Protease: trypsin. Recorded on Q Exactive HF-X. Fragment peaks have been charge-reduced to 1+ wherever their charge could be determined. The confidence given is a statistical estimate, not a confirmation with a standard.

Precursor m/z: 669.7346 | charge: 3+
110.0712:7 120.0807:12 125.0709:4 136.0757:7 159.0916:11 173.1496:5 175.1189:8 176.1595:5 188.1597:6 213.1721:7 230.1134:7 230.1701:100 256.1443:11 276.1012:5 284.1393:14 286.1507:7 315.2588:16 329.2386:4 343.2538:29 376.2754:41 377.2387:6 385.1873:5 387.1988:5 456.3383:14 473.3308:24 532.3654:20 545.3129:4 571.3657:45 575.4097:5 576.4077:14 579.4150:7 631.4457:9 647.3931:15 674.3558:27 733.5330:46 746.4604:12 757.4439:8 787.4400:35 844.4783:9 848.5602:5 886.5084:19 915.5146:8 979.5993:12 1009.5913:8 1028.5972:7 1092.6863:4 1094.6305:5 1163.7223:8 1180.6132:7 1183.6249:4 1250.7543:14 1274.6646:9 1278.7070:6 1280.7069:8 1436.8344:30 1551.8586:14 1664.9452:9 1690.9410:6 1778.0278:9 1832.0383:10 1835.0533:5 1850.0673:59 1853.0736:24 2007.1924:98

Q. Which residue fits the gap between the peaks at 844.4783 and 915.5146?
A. The distance between the peaks is 71.0363, which fits the residue mass of alanine (A), 71.0371.

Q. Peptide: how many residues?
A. Peptide length = 11 residues.

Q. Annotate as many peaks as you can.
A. y1 +K[+229.1629] = 376.2754, y2 +K[+229.1629] = 733.5330, y3 +D = 848.5602, y4 +M = 979.5993, y5 +L = 1092.6863, y6 +A = 1163.7223, y7 +S = 1250.7543, y8 +W = 1436.8344, y9 +D = 1551.8586, y10 +I = 1664.9452, b1 +[+229.1629]-L = 343.2538, b2 +I = 456.3383, b3 +D = 571.3657, b4 +W = 757.4439, b5 +S = 844.4783, b6 +A = 915.5146, b7 +L = 1028.5972, b9 +MD = 1274.6646, a1 = 315.2588, parent = 2007.1924, W immonium = 159.0916, cleaved tag = 230.1701

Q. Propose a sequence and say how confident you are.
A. [+229.1629]-LIDWSALMDK[+229.1629]K[+229.1629], probability 99%

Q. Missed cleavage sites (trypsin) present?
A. The sequence shows 1: after K10.